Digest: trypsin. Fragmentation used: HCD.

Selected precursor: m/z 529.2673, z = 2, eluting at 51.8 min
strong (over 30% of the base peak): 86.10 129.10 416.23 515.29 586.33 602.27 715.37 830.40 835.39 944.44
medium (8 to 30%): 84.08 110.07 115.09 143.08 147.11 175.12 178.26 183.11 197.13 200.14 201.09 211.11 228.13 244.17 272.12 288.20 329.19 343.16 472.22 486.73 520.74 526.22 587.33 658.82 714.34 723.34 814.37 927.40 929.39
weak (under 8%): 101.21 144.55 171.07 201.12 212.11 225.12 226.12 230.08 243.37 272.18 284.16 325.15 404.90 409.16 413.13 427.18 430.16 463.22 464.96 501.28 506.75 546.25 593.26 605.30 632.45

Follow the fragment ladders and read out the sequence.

The 2+ precursor at m/z 529.2673 corresponds to a neutral mass of 1056.520 Da.

y series, reading in from the C-terminus, initial value water plus a proton (19.018):
y1 175.12: +156.10 = R
y2 272.18: +97.06 = P
y4 416.23: +144.05 = a gap that could be G + S
y5 515.29: +99.06 = V
y6 586.33: +71.04 = A
y7 715.37: +129.04 = E
y8 830.40: +115.03 = D
y9 944.44: +114.04 = N
From the final y ion to the whole peptide (MH+): 113.09 = L/I

b ions: N-terminus first, starting mass one proton (1.007):
b2 228.13: +227.12 = a gap that could be A + R, or L/I + N, or Q + V
b3 343.16: +115.03 = D

Sequence with mass gaps: LNDEAV[144.05]PR. L is written for L/I.

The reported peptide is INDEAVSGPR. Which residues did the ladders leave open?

144.05: SG, 144.053 by calculation
The whole peptide comes to 1056.520 Da, against 1056.520 measured.

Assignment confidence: very high
Fragment ions: 86.10 = immonium L/I, 175.12 = y1+, 200.14 = a2+, 201.09 = int EA, 211.11 = b2-NH3+, 228.13 = b2+, 230.08 = int ND, 272.18 = y2+, 325.15 = b3-H2O+, 343.16 = b3+, 416.23 = y4+, 430.16 = int NDEA, 515.29 = y5+, 526.22 = b5-NH3+, 586.33 = y6+, 715.37 = y7+, 830.40 = y8+, 944.44 = y9+